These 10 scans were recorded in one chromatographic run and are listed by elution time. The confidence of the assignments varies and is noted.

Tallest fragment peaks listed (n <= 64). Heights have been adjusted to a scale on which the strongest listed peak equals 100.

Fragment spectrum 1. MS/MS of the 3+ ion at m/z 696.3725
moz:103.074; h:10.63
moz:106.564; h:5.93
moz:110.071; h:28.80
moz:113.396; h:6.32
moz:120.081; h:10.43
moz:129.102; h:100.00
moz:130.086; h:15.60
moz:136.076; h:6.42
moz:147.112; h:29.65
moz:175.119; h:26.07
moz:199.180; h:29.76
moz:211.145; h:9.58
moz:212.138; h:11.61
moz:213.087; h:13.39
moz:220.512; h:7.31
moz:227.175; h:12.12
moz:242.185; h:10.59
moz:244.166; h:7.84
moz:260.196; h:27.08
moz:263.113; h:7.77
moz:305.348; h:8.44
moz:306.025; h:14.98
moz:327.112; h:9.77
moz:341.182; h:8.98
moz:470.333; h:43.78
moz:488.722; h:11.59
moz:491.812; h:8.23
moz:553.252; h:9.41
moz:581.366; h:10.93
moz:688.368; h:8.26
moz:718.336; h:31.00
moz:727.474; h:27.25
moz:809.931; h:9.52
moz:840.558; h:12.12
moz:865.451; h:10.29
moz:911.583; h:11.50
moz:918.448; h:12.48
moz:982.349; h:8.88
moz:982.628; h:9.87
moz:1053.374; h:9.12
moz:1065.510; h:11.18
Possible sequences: {"(+26.02)-EGKQFSSADEAALKEPIIK": 0.85}
Precursor mass error: +0.5 ppm
Order not shown by the fragments: E1-G2, F5-D9, K14-E15, P16-I17
Explained peaks: 120.081 is F immonium; 129.102 is y1-H2O; 130.086 is y1-NH3; 147.112 is y1; 199.180 is int(II-CO); 211.145 is int(PI); 213.087 is b2; 227.175 is int(II); 242.185 is y2-H2O; 260.196 is y2; 341.182 is b3; 470.333 is y4; 488.722 is b9++; 491.812 is y9++; 553.252 is b10++; 581.366 is y5-H2O; 727.474 is y6; 809.931 is y15++; 840.558 is y7; 865.451 is y16-NH3++; 911.583 is y8; 982.628 is y9

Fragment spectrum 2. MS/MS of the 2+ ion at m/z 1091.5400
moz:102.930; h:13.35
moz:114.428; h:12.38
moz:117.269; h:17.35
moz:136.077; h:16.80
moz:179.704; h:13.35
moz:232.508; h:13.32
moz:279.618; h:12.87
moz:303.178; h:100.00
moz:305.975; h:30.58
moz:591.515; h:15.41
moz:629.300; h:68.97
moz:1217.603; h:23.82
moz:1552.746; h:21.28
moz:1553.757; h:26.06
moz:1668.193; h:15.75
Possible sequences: {"AYYTLNVLRDDIDNPDQR selected as M+1": 0.55}
Explained peaks: 136.077 is Y immonium; 303.178 is y2; 629.300 is y5; 1552.746 is b13; 1553.757 is b13 iso1

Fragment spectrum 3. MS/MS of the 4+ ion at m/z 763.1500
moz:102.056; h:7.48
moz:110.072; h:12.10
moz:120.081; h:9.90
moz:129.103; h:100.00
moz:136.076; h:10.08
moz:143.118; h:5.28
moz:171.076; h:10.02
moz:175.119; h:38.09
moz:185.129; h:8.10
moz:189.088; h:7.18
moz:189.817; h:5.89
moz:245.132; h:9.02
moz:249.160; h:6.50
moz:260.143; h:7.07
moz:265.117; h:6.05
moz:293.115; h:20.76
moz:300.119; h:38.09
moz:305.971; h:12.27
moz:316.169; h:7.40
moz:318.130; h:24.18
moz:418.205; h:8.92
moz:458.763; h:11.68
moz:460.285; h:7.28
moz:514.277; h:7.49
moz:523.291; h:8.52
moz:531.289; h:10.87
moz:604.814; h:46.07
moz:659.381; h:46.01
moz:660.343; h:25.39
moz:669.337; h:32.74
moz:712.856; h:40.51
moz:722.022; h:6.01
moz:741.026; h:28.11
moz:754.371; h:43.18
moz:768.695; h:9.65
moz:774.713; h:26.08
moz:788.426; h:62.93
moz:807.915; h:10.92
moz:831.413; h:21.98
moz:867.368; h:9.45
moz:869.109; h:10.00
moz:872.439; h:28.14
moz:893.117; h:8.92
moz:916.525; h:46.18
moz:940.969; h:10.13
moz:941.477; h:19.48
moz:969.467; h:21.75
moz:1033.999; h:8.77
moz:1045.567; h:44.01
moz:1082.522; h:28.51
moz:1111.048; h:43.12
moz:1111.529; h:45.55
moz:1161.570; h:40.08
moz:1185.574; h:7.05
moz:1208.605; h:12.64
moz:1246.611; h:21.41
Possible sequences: {"KMLALGITGPEGHELC(+57.02)RPEAVEAEATLR selected as M+1": 0.90}
Chemical formula: C130H218N38O42S2
Order not shown by the fragments: K1-M2, L3-A4, G6-I7, L15-E24, A25-L27
Explained peaks: 102.056 is E immonium; 110.072 is H immonium; 175.119 is y1; 260.143 is b2; 316.169 is int(MLA); 460.285 is y4; 722.022 is y19+++; 741.026 is y20+++; 774.713 is y21+++; 807.915 is y14++; 831.413 is y23+++; 869.109 is y24+++; 872.439 is y15++; 940.969 is y16++; 941.477 is y16++ iso1; 969.467 is y17++; 1033.999 is y18++; 1082.522 is y19++; 1111.048 is y20++; 1161.570 is y21++; 1246.611 is y23++

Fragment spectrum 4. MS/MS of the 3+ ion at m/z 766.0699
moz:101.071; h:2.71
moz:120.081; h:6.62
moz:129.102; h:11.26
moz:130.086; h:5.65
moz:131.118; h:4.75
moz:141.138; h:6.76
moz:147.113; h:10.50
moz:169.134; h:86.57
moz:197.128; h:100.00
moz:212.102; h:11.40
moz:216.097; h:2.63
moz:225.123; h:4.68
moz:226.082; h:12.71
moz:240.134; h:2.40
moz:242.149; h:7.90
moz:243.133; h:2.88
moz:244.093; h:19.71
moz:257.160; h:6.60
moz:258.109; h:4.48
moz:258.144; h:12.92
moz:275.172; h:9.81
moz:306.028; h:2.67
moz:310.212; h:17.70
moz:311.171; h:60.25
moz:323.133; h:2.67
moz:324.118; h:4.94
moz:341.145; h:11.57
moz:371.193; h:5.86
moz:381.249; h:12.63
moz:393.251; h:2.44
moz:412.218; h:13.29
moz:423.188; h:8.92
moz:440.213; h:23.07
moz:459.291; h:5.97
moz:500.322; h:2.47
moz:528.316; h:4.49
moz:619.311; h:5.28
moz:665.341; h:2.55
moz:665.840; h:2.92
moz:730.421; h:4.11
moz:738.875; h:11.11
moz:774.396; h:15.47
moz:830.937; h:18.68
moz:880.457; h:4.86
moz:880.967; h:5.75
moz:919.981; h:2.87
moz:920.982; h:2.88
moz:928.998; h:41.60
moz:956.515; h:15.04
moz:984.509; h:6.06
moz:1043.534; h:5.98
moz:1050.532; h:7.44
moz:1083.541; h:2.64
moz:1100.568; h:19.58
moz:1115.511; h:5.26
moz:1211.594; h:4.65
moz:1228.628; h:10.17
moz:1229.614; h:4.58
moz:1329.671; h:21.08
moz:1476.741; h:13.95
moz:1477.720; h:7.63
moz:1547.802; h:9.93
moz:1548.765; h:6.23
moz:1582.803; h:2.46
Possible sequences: {"(+26.02)-VANEPVLAFTQGSPERDALQK": 0.80}
Explained peaks: 101.071 is Q immonium; 120.081 is F immonium; 129.102 is y1-H2O; 130.086 is y1-NH3; 147.113 is y1; 169.134 is a2; 197.128 is b2; 216.097 is int(NE-CO); 226.082 is int(NE-H2O); 242.149 is int(LQ); 244.093 is int(NE); 257.160 is y2-H2O; 258.144 is y2-NH3; 275.172 is y2; 310.212 is int(PVL); 311.171 is b3; 323.133 is int(NEP-H2O); 341.145 is int(NEP); 381.249 is int(PVLA); 412.218 is a4; 423.188 is b4-NH3; 440.213 is b4; 459.291 is y4; 528.316 is int(PVLAF); 619.311 is b6-NH3; 665.341 is y12++; 665.840 is y12++ iso1; 730.421 is y6; 738.875 is y13++; 774.396 is y14++; 830.937 is y15++; 919.981 is y17-H2O++; 928.998 is y17++; 956.515 is y8; 984.509 is y18-H2O++; 1050.532 is y19++; 1083.541 is y10-NH3; 1100.568 is y10; 1211.594 is y11-NH3; 1228.628 is y11; 1329.671 is y12; 1476.741 is y13; 1548.765 is b15-H2O

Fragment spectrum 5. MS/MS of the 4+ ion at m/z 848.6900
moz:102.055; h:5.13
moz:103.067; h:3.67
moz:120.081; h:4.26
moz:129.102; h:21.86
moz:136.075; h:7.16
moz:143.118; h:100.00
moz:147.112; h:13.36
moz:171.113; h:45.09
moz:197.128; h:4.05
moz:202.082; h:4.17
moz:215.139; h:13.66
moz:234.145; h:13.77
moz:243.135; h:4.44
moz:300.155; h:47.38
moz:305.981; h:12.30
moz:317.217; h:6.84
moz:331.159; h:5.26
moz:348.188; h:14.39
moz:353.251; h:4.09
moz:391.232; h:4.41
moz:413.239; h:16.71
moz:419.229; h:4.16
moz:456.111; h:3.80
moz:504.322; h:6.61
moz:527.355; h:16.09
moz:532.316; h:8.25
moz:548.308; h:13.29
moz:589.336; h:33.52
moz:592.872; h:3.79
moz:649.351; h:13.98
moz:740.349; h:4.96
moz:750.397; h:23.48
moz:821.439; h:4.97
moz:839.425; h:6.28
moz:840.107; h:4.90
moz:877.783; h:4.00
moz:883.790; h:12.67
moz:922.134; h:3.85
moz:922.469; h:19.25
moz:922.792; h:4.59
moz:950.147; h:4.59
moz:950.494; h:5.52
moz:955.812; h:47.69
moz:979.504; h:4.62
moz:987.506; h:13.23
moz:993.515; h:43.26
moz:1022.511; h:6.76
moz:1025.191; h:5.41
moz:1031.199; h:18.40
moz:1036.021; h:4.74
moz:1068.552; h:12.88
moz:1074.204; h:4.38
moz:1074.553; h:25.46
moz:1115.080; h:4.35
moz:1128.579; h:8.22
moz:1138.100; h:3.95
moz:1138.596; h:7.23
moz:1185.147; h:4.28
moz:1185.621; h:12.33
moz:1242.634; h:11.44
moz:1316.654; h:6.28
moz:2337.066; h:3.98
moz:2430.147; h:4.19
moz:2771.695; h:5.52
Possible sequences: {"GIEILTDMSRPVELSDRETLLNSATTSLNSK selected as M+1": 0.20, "GIEILTDMSRPVELSDRETLLN(+0.98)SATTSLNSK": 0.05}
Explained peaks, assuming the first: 102.055 is E immonium; 129.102 is y1-H2O; 143.118 is a2; 147.112 is y1; 171.113 is b2; 197.128 is int(PV); 202.082 is int(NS); 215.139 is int(LT); 234.145 is y2; 243.135 is int(IE); 300.155 is b3; 331.159 is y3-NH3; 348.188 is y3; 413.239 is b4; 548.308 is y5; 649.351 is y6; 750.397 is y7; 821.439 is y8; 840.107 is y23+++; 883.790 is y24+++; 922.134 is y25+++; 922.469 is y25+++ iso1; 955.812 is y26+++; 993.515 is y27+++; 1022.511 is y10; 1031.199 is y28+++; 1128.579 is b20++; 1138.100 is y21++; 1138.596 is y21++ iso1; 1316.654 is y24-NH3++

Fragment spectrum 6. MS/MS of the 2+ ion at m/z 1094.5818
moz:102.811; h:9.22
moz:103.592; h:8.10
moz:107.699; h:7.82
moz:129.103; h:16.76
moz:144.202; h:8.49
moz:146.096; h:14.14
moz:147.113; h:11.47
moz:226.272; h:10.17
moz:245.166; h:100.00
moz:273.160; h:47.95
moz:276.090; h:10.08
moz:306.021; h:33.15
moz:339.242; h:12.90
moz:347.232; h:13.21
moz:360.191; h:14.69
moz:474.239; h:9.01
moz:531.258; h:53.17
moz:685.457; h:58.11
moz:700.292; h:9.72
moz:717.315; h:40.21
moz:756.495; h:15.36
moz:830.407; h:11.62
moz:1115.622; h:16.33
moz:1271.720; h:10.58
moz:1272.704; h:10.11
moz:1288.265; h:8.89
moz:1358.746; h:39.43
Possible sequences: {"(+26.02)-VFSNGADLSGVTEEAPLKLSK": 0.90}
Precursor mass error: +3.1 ppm
Order not shown by the fragments: V1-F2, A6-D7, G10-V11, T12-E14, P16-K18, L19-S20
Explained peaks: 129.103 is y1-H2O; 147.113 is y1; 245.166 is a2; 273.160 is b2; 347.232 is y3; 360.191 is b3; 474.239 is b4; 531.258 is b5; 685.457 is y6; 700.292 is b7-NH3; 717.315 is b7; 756.495 is y7; 830.407 is b8; 1115.622 is y10; 1271.720 is y12; 1358.746 is y13

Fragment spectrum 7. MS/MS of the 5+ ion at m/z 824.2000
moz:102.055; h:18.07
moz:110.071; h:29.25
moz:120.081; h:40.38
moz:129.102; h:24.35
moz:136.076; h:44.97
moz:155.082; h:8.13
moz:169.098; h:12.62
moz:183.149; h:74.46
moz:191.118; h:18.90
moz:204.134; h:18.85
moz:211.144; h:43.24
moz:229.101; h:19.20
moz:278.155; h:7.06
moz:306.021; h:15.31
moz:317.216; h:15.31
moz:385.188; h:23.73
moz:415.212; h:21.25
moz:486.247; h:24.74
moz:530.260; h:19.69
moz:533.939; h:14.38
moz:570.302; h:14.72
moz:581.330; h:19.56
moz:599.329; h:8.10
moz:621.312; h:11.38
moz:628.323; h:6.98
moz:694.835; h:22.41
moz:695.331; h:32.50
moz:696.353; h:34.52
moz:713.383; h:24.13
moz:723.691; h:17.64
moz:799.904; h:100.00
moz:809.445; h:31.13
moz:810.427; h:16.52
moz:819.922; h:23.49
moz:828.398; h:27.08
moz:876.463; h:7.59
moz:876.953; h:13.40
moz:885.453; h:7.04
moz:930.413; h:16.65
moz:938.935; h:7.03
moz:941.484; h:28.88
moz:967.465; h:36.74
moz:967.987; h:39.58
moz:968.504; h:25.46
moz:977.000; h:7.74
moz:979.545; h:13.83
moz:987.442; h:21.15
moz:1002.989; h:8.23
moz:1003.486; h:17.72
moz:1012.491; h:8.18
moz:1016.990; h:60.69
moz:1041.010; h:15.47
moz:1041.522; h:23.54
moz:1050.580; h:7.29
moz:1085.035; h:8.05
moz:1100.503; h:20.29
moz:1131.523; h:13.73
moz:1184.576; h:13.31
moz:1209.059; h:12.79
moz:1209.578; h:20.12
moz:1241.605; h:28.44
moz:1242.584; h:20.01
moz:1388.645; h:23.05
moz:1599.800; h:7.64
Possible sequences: {"AFITHGGTNGIYEAIYHGVPMVGVPM(+15.99)FADQPDNIAHMK selected as M+2": 0.25, "AFITHGGTNGIYEAIYHGVPM(+15.99)VGVPMFADQPDNIAHMK selected as M+2": 0.15, "AFITHGGTN(+0.98)GIYEAIYHGVPM(+15.99)VGVPMFADQPDNIAHMK selected as M+1": 0.15}
Explained peaks, assuming the first: 102.055 is E immonium; 110.071 is H immonium; 120.081 is F immonium; 129.102 is y1-H2O; 136.076 is Y immonium; 191.118 is a2; 278.155 is y2; 385.188 is int(GVPM); 415.212 is y3; 486.247 is y4; 570.302 is b5; 599.329 is y5; 696.353 is y6-NH3; 713.383 is y6; 828.398 is y7; 1041.010 is b20-H2O++; 1041.522 is b20-NH3++; 1184.576 is b23-H2O++

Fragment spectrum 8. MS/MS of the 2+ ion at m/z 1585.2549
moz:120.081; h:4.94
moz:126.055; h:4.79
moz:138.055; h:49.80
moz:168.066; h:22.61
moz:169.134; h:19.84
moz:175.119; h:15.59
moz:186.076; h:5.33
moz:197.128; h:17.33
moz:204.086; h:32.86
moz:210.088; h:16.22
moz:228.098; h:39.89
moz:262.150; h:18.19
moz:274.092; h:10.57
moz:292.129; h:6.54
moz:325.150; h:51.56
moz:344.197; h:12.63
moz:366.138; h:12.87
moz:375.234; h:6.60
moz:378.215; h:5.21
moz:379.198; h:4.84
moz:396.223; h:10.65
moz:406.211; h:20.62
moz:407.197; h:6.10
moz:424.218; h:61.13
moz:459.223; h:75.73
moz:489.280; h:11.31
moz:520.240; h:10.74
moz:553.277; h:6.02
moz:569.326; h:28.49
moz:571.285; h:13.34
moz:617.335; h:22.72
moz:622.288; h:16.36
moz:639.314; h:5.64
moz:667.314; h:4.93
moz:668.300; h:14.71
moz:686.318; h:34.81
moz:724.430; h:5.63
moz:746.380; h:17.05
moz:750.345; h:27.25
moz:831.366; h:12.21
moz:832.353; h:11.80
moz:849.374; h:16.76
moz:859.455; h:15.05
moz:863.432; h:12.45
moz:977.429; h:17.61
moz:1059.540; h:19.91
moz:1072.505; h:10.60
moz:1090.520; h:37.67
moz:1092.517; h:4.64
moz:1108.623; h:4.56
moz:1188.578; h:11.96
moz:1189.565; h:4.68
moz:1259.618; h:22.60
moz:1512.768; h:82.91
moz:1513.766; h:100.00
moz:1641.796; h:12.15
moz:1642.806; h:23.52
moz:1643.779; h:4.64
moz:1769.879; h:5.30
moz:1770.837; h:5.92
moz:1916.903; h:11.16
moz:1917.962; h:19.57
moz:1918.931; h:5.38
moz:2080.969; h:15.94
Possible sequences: {"(+42.01)-ANPVFDYQLYFQEPGVAEAELEQNLSR": 0.90}
Chemical formula: C143H209N35O47
Precursor mass error: -2.8 ppm
Order not shown by the fragments: A1-N2, Y10-F11, P14-V16, A19-E20
Explained peaks: 120.081 is F immonium; 169.134 is int(PV-CO); 175.119 is y1; 197.128 is int(PV); 210.088 is b2-H2O; 228.098 is b2; 262.150 is y2; 292.129 is int(YQ); 325.150 is b3; 344.197 is int(PVF); 375.234 is y3; 396.223 is a4; 406.211 is b4-H2O; 407.197 is b4-NH3; 424.218 is b4; 459.223 is int(PVFD); 489.280 is y4; 520.240 is int(DYQL); 553.277 is b5-H2O; 571.285 is b5; 617.335 is y5; 622.288 is int(PVFDY); 668.300 is b6-H2O; 686.318 is b6; 746.380 is y6; 750.345 is int(PVFDYQ); 831.366 is b7-H2O; 832.353 is b7-NH3; 849.374 is b7; 859.455 is y7; 977.429 is b8; 1059.540 is y9; 1072.505 is b9-H2O; 1090.520 is b9; 1188.578 is y10; 1259.618 is y11; 1512.768 is y14; 1513.766 is y14 iso1; 1641.796 is y15; 1642.806 is y15 iso1; 1769.879 is y16

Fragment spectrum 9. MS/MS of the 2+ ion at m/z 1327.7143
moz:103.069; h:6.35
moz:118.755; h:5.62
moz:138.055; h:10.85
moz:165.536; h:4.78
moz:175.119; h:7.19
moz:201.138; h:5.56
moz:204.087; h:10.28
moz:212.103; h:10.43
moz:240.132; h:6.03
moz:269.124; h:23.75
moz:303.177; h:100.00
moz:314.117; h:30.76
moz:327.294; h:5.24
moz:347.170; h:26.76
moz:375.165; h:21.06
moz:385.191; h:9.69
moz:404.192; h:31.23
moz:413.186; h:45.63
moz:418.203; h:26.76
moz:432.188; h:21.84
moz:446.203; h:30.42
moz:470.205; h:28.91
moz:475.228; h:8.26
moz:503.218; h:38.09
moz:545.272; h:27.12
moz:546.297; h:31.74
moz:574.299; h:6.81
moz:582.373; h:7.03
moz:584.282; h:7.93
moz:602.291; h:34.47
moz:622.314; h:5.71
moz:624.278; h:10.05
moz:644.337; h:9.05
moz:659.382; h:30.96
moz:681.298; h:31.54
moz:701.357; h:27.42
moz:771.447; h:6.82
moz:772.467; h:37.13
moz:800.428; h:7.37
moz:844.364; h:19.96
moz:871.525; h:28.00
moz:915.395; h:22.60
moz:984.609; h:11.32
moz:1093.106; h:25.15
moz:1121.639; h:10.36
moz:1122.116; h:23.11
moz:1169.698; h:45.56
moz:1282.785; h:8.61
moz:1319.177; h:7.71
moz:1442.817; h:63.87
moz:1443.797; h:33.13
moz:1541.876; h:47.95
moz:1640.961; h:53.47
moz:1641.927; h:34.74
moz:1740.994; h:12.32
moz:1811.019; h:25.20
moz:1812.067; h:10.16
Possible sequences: {"C(+39.99)VAVGPGGYAVVVC(+57.02)IGQIVLLKDQR": 0.70}
Explained peaks: 175.119 is y1; 212.103 is int(GPG); 269.124 is int(GPGG); 303.177 is y2; 314.117 is b3; 375.165 is int(PGGY); 385.191 is a4; 413.186 is b4; 418.203 is y3; 446.203 is int(PGGYA); 470.205 is b5; 545.272 is int(PGGYAV); 546.297 is y4; 624.278 is b7; 659.382 is y5; 681.298 is b8; 771.447 is y13++; 772.467 is y6; 844.364 is b9; 871.525 is y7; 915.395 is b10; 984.609 is y8; 1093.106 is y20++; 1121.639 is y21++; 1169.698 is y10; 1282.785 is y11; 1319.177 is parent-NH3++; 1442.817 is y12; 1541.876 is y13; 1640.961 is y14

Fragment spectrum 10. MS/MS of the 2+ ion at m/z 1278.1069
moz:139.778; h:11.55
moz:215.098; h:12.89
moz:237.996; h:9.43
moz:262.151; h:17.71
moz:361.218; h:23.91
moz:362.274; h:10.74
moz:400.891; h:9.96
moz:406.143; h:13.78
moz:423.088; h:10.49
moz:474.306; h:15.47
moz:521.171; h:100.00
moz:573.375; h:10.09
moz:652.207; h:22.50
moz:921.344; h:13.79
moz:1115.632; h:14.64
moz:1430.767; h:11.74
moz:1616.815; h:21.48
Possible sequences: {"C(+39.99)YVDMSTVDADTVTELAQVIVSR": 0.40}
Explained peaks: 262.151 is y2; 361.218 is y3; 406.143 is b3; 474.306 is y4; 521.171 is b4; 573.375 is y5; 652.207 is b5; 921.344 is b8-H2O; 1115.632 is y10; 1430.767 is y13

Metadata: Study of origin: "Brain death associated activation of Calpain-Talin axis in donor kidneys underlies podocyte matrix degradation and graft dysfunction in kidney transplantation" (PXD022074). Sample origin: Homo sapiens. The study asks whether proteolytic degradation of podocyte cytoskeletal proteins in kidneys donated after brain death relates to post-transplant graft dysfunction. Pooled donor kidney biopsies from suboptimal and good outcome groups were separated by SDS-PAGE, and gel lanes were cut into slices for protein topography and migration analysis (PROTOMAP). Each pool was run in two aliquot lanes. Sample conditions: run type: fraction series; material: kidney cortex biopsy, pooled; fraction: gel slice 12. Proteins were digested with trypsin. The instrument was Q Exactive HF.